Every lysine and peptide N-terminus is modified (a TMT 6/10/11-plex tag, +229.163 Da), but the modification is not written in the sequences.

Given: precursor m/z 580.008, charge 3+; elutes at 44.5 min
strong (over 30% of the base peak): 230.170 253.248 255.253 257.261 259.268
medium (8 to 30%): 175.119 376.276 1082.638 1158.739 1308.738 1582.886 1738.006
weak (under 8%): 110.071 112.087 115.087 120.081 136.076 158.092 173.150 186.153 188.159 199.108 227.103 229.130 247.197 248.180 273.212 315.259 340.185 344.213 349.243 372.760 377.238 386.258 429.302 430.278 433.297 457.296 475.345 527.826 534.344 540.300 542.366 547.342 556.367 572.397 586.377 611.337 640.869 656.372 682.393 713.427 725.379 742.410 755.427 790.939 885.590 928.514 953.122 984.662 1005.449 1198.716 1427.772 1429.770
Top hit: FYANKPELAAR
Chance of being right: 99%
Other possibilities: none
Modified residues: only the fixed ones; Explained intensity: 28%; Protein: Trafficking protein particle complex subunit 6B (KIW84_030429, A0A9D4XSI9)
Explained peaks: imm(R-NH3) at 112.087, imm(F) at 120.081, imm(Y) at 136.076, y1-NH3 at 158.092, y1 at 175.119, y2-NH3 at 229.130, whole tag at 230.170, a1 at 349.243, b1 at 377.238, y4 at 430.278, b2 at 540.300, b3 at 611.337, y6 at 656.372, b4 at 725.379, b5 at 1082.638, y9 at 1198.716, b7 at 1308.738, parent at 1738.006

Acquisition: In terms of species, the sample is from Lathyrus oleraceus subsp. oleraceus. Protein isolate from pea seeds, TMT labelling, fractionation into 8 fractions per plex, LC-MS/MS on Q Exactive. Conditions of this sample: material: seed protein isolate. enzyme=trypsin. For these measurements the instrument was Q Exactive.